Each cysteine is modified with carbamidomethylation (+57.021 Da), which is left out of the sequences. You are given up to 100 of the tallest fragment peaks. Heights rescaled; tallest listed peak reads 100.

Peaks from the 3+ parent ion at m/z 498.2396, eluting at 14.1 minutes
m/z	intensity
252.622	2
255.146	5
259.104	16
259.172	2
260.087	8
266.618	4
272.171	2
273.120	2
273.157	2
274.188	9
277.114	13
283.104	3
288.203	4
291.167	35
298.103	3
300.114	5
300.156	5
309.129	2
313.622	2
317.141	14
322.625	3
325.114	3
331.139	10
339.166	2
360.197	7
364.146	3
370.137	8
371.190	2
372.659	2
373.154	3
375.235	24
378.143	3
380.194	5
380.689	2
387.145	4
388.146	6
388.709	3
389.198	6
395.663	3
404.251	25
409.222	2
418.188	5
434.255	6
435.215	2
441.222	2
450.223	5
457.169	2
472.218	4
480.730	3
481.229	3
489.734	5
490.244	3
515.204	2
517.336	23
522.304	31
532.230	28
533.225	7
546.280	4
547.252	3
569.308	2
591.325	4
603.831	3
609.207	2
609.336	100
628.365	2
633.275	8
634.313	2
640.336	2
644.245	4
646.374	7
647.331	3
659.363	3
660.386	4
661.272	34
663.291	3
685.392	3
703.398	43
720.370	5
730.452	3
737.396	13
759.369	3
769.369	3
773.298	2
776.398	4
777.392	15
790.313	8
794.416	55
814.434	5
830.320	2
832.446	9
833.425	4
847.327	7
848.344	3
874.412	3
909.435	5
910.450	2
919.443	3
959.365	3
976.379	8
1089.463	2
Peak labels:
  291.17 y3
  404.25 y4
  517.34 y5
  259.17 y5^2
  646.37 y6
  703.40 y7
  832.45 y8
  317.14 b2
  418.19 b3
  532.23 b4
  266.62 b4^2
  661.27 b5
  331.14 b5^2
  790.31 b6
  395.66 b6^2
  847.33 b7
  976.38 b8
  1089.46 b9
  273.16 y3-H2O
  628.37 y6-H2O
  685.39 y7-H2O
  814.43 y8-H2O
  300.11 b2-NH3
  515.20 b4-NH3
  644.25 b5-NH3
  322.63 b5-NH3^2
  773.30 b6-NH3
  387.15 b6-NH3^2
  830.32 b7-NH3
  959.37 b8-NH3
  633.28 a5
  300.16 int. GEL
Shortlist: {"CRTNEEGELLSGK": "secure, 99%"}
Monoisotopic mass: 1491.6988 Da; Error: -1.2 ppm; Share of listed intensity explained: 40%; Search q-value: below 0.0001; Taxon: Myxococcus xanthus; Precursor neutral mass: 1491.697 Da; Order taken from the database: C1-R2, S11-K13
Likely also present: SDGQSFTVR [z=2] - b3 260.09, y2 274.19, y3 375.24, b4 388.15, y4 522.30, y5 609.34, y6 737.40, y7 794.42

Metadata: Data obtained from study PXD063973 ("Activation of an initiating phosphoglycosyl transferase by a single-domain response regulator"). Sample source (organism): Myxococcus xanthus DK 1622. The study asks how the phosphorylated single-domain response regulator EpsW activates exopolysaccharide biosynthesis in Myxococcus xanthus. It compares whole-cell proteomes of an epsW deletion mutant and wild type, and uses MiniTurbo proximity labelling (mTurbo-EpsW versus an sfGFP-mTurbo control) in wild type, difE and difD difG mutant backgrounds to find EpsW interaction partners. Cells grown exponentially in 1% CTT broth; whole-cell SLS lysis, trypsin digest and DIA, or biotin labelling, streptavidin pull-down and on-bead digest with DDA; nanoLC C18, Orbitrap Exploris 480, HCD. Conditions of this sample: strain: DK1622 background; material: cells. Proteins were subjected to digestion with trypsin. The spectra come from Orbitrap Exploris 480, and fragmentation was by HCD.